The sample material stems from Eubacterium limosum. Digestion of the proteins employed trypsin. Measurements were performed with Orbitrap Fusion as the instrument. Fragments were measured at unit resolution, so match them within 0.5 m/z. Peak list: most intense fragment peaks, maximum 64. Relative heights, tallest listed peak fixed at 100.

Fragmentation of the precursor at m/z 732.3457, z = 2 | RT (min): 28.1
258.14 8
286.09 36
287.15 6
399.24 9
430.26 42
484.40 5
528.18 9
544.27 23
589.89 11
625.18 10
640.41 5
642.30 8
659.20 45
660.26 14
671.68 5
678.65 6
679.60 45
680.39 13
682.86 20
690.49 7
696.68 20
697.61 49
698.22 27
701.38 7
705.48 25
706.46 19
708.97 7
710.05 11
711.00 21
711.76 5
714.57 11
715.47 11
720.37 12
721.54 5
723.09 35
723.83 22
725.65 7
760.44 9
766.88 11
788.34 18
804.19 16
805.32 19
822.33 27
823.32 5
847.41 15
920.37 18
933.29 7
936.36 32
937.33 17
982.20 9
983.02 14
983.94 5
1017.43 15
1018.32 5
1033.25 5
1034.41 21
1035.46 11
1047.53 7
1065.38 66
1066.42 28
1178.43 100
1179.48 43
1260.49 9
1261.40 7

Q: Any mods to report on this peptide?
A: No.

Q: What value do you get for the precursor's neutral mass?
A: Computed: 1462.677 Da. Method: (m/z − 1.00728) × 2.

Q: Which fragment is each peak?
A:
y10+	1178.43
y9+	1065.38
y6+	659.20
y10+ isotope	1179.48
y4+	430.26
b2+	286.09
precursor-H2O++	723.09
y8+	936.36
y9+ isotope	1066.42
y7+	822.33
y5+	544.27
b8+	1034.41
y11++	682.86
b6+	805.32
b6-NH3+	788.34
b7+	920.37
y8+ isotope	937.33
b8-NH3+	1017.43
y6+ isotope	660.26
b8+ isotope	1035.46
y10++	589.89
b5-NH3+	625.18
b3+	399.24
b10+	1260.49
b4+	528.18
b5+	642.30
a2+	258.14
b10+ isotope	1261.40
y9-H2O+	1047.53
b8-NH3+ isotope	1018.32
y7+ isotope	823.32

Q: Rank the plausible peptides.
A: VWIENYDNPEGK [almost certain]

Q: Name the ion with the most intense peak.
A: The peak at m/z 1178.43 is assigned to y10+, which represents the last 10 residues (IENYDNPEGK), charge 1+.

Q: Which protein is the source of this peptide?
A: SipW-cognate class signal peptide (ELLFYP34_02521, A0A6N3BF52), residues 85 to 96; the same sequence is also encoded elsewhere (other genes: 1).